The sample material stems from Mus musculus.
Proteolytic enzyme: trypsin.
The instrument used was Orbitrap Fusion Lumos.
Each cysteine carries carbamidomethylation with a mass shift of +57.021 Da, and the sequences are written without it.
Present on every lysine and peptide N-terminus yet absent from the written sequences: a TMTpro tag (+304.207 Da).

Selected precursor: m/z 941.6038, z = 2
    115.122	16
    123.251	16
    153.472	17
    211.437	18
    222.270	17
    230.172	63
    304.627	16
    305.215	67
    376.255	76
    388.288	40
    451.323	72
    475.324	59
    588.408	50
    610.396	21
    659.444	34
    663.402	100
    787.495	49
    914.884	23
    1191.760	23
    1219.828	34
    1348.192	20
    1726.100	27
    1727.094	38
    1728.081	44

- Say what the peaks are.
  y(1) +K = 451.323, y(3) +PD = 663.402, b(1) +A = 376.255, b(2) +V = 475.324, b(3) +L = 588.408, b(4) +A = 659.444, b(5) +Q = 787.495, tag ion = 305.215

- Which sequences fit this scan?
  1. AVLAQKPDK - 0.99

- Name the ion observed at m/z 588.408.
  The peak at m/z 588.408 is assigned to b(3), which represents the first 3 residues (AVL), charge 1+.

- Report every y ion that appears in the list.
  y1 and y3.

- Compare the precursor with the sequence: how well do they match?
  The calculated m/z comes out at 941.6007, for an error of +3.3 ppm.